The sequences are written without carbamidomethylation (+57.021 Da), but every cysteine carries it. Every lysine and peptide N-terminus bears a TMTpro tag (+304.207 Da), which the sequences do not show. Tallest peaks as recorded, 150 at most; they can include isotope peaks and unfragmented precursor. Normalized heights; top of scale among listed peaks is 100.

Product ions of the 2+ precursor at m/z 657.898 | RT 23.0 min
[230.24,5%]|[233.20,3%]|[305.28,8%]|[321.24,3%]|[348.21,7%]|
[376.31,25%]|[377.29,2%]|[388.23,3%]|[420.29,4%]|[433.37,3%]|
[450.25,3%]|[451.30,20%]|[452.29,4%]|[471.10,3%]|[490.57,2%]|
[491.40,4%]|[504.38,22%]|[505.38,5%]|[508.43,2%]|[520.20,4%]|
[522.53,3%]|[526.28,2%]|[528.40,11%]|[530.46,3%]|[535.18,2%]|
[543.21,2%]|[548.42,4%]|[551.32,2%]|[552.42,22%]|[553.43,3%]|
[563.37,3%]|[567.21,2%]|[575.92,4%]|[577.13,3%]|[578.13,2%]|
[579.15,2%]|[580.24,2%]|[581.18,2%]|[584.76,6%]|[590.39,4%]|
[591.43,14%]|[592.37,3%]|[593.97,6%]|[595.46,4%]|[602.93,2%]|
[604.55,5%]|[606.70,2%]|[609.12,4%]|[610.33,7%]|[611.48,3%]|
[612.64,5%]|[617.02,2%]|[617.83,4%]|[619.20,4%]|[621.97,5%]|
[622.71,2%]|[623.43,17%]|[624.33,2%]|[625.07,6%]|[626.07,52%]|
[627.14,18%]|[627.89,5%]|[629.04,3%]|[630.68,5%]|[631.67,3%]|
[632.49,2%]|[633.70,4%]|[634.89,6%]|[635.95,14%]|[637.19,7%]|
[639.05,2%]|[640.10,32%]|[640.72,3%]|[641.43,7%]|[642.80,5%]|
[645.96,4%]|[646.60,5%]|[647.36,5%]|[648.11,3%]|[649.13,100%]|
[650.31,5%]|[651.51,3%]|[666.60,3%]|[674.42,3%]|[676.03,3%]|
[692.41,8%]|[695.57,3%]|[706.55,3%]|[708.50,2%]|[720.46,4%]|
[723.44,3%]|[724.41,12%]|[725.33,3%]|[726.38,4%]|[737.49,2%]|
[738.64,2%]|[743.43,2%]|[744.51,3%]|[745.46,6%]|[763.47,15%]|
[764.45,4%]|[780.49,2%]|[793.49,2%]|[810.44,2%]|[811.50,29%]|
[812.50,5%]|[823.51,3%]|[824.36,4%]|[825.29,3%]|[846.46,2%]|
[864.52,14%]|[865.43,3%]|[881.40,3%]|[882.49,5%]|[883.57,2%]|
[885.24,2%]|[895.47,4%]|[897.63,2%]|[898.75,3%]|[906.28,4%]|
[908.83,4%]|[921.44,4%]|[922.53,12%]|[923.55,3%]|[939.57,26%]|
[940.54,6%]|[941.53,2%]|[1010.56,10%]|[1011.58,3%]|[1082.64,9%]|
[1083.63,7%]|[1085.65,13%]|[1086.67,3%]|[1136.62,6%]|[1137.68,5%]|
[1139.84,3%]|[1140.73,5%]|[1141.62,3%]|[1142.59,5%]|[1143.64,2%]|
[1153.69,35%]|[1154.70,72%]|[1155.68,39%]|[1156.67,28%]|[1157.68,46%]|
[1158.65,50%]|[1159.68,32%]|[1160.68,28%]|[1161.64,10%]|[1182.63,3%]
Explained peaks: y1 +K (451.30) | y2 +T (552.42) | y3 +A (623.43) | y4 +T (724.41) | y5 +S (811.50) | y6 +Q (939.57) | b1 +A (376.31) | b2 +Q (504.38) | b3 +S (591.43) | b4 +T (692.41) | b5 +A (763.47) | b6 +T (864.52) | y1-H2O (433.37) | y5-H2O (793.49) | y6-NH3 (922.53) | b4-H2O (674.42) | b5-H2O (745.46) | b6-H2O (846.46) | a3 (563.37) | precursor-H2O²⁺ (649.13) | b1 isotope (377.29) | y1 isotope (452.29) | b2 isotope (505.38) | y2 isotope (553.43) | b3 isotope (592.37) | y3 isotope (624.33) | y4 isotope (725.33) | b5 isotope (764.45) | y5 isotope (812.50) | b6 isotope (865.43) | y6-NH3 isotope (923.55) | y6 isotope (940.54)
Suggested sequence: AQSTATK
Confidence in the match: 0.99
Modified residues: only the fixed ones | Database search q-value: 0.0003 | Stretches of unproven order: none

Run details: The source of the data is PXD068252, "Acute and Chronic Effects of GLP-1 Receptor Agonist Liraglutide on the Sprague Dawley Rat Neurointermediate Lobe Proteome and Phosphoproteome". The sample is from Rattus norvegicus. The sample: material: neurointermediate lobe of pituitary; strain: Sprague Dawley; fraction: 12. Digest: trypsin. Fragment spectra were generated by CID and measured on Orbitrap Fusion Lumos. Low-resolution MS/MS; allow 0.5 m/z on fragment masses.